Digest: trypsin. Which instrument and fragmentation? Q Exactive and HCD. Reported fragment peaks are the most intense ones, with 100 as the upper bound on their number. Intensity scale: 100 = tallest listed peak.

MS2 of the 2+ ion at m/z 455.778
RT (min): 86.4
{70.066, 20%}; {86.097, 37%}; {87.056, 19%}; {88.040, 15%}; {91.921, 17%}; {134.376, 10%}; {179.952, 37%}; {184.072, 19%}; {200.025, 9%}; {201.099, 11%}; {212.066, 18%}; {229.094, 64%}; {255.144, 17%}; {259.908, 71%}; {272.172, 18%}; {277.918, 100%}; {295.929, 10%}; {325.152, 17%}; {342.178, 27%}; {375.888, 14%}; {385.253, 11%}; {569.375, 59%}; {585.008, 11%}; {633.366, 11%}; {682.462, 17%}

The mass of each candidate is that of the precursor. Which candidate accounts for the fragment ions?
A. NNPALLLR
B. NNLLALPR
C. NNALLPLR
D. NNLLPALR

Option B, NNLLALPR.

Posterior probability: 0.98
Labelled peaks: 70.066 immonium P, 86.097 immonium L/I, 87.056 a1, 201.099 a2, 212.066 b2-NH3, 229.094 b2, 255.144 y2-NH3, 272.172 y2, 325.152 b3-NH3, 342.178 b3, 385.253 y3, 569.375 y5, 682.462 y6